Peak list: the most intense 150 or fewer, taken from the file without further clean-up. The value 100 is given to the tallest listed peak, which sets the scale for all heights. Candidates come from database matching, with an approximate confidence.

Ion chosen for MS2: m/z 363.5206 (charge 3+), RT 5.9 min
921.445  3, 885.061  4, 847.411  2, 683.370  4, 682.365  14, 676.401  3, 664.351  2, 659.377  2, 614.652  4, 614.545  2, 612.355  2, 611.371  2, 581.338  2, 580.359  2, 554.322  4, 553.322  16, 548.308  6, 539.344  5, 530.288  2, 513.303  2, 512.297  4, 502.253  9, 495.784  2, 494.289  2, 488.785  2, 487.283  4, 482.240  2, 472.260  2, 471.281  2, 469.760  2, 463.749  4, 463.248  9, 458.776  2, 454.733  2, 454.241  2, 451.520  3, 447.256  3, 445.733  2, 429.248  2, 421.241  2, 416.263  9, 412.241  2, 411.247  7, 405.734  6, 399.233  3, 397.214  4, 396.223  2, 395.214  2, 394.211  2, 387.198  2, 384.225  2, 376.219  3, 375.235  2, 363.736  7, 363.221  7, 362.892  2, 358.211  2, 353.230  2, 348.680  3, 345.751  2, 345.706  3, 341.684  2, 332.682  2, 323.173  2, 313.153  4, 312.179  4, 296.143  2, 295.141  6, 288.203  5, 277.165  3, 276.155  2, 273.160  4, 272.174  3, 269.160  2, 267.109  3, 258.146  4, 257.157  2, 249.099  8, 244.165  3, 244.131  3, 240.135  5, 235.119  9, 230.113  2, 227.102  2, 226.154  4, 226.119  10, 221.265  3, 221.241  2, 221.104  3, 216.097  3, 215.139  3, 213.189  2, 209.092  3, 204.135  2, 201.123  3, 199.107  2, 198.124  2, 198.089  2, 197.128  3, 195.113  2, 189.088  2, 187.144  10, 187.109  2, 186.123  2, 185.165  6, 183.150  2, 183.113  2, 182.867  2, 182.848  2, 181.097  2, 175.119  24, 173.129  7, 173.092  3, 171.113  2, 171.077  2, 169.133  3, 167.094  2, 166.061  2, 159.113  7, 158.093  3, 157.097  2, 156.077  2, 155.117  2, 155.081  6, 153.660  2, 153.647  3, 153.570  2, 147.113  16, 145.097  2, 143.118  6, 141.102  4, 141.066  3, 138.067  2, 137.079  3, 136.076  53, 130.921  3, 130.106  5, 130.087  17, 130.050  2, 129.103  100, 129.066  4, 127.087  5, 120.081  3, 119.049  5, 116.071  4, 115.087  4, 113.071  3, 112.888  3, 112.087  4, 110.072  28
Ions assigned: 175.12 y(1)+, 288.20 y(2)+, 416.26 y(3)+, 553.32 y(4)+, 277.17 y(4)++, 682.37 y(5)+, 341.68 y(5)++, 405.73 y(6)++, 463.25 y(7)++, 158.09 y(1)-NH3+, 399.23 y(3)-NH3+, 664.35 y(5)-H2O+, 332.68 y(5)-H2O++, 454.24 y(7)-H2O++, 454.73 y(7)-NH3++, 110.07 immonium H, 112.09 immonium R-NH3, 136.08 immonium Y, 137.08 immonium Y isotope, 463.75 y(7)++ isotope, 554.32 y(4)+ isotope, 683.37 y(5)+ isotope
Proposed peptide: YDKEHQIR
How sure: almost certain
Next best: none
Modifications: none; Calculated monoisotopic mass: 1087.5411 Da; Mass error: -1.0 ppm; From protein: Phosphomannomutase (SEC53, P07283); Taxon: Saccharomyces cerevisiae; Precursor neutral mass: 1087.540 Da; Residues the ladder does not order: none

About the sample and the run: Sample: Saccharomyces cerevisiae. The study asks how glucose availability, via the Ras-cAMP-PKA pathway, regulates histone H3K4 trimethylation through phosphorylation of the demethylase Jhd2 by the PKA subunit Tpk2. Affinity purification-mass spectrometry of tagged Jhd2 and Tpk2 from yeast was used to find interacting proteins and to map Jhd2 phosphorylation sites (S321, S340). Recorded for this sample: material: affinity-purified protein complexes from cell lysate; medium: YPD rich medium; time: grown to OD600 1.0; extract: anti-FLAG or IgG bead affinity purification, on-bead trypsin digest. Protease: trypsin. Instrument used: Q Exactive HF. Fragmentation used: HCD.